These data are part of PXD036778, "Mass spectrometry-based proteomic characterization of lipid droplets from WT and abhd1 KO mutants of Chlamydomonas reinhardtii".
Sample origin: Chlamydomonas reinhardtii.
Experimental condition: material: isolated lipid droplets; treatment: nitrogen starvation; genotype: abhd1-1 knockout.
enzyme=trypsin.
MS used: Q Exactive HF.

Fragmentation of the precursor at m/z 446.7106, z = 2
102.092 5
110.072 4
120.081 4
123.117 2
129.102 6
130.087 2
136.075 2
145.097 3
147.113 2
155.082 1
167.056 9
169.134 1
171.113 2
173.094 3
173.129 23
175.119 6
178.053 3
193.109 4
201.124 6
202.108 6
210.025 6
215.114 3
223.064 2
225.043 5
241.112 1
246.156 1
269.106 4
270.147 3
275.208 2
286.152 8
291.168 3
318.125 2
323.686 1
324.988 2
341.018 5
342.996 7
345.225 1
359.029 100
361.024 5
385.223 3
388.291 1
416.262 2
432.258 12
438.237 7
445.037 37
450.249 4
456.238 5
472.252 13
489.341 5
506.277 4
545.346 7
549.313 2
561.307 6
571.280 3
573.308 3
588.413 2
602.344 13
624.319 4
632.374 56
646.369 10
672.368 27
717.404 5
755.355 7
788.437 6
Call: HMWFGSK (prob. 90%)
Mods: none
Calculated monoisotopic mass: 891.4061 Da
Species: Chlamydomonas reinhardtii
Measured neutral mass: 891.407 Da
Order not shown by the fragments: G5-S6
Annotation:
102.092 5 none
110.072 4 imm. H
120.081 4 imm. F
123.117 2 none
129.102 6 y1-H2O
130.087 2 y1-NH3
136.075 2 none
145.097 3 none
147.113 2 y1
155.082 1 none
167.056 9 none
169.134 1 none
171.113 2 none
173.094 3 none
173.129 23 none
175.119 6 none
178.053 3 none
193.109 4 none
201.124 6 none
202.108 6 none
210.025 6 none
215.114 3 none
223.064 2 none
225.043 5 none
241.112 1 a2
246.156 1 none
269.106 4 b2
270.147 3 none
275.208 2 none
286.152 8 none
291.168 3 y3
318.125 2 none
323.686 1 none
324.988 2 none
341.018 5 none
342.996 7 none
345.225 1 none
359.029 100 none
361.024 5 none
385.223 3 none
388.291 1 none
416.262 2 none
432.258 12 none
438.237 7 y4
445.037 37 none
450.249 4 none
456.238 5 none
472.252 13 none
489.341 5 none
506.277 4 none
545.346 7 none
549.313 2 none
561.307 6 none
571.280 3 none
573.308 3 none
588.413 2 none
602.344 13 none
624.319 4 y5
632.374 56 none
646.369 10 none
672.368 27 none
717.404 5 none
755.355 7 y6
788.437 6 none